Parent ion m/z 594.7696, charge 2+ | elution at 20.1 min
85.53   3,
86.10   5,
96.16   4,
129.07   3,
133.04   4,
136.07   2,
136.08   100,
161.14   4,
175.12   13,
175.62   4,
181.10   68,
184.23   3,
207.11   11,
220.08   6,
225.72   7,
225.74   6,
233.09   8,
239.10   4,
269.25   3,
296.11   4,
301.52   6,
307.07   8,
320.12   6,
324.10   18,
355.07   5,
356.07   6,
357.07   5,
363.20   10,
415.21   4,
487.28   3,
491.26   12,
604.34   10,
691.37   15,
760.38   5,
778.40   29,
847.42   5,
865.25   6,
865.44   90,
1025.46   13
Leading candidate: YC(+57.02)SSSLQTSR [0.99]
Theoretical neutral mass: 1187.5241 Da
Share of listed intensity explained: 63%
Backbone bonds with an ion: 8 of 9
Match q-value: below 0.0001
Precursor neutral mass: 1187.525 Da
Order not shown by the fragments: T8-S9
Annotation:
85.53   3 (n/a),
86.10   5 (imm(L/I)),
96.16   4 (n/a),
129.07   3 (n/a),
133.04   4 (imm(C(cam))),
136.07   2 (n/a),
136.08   100 (imm(Y)),
161.14   4 (n/a),
175.12   13 (y1),
175.62   4 (n/a),
181.10   68 (n/a),
184.23   3 (n/a),
207.11   11 (n/a),
220.08   6 (n/a),
225.72   7 (n/a),
225.74   6 (n/a),
233.09   8 (n/a),
239.10   4 (n/a),
269.25   3 (n/a),
296.11   4 (a2),
301.52   6 (n/a),
307.07   8 (n/a),
320.12   6 (n/a),
324.10   18 (b2),
355.07   5 (n/a),
356.07   6 (n/a),
357.07   5 (n/a),
363.20   10 (y3),
415.21   4 (n/a),
487.28   3 (n/a),
491.26   12 (y4),
604.34   10 (y5),
691.37   15 (y6),
760.38   5 (n/a),
778.40   29 (y7),
847.42   5 (y8-H2O),
865.25   6 (n/a),
865.44   90 (y8),
1025.46   13 (y9)

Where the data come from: Source species: Streptomyces peucetius subsp. caesius. Digestion: trypsin. MS/MS on Q Exactive HF, fragmentation by HCD.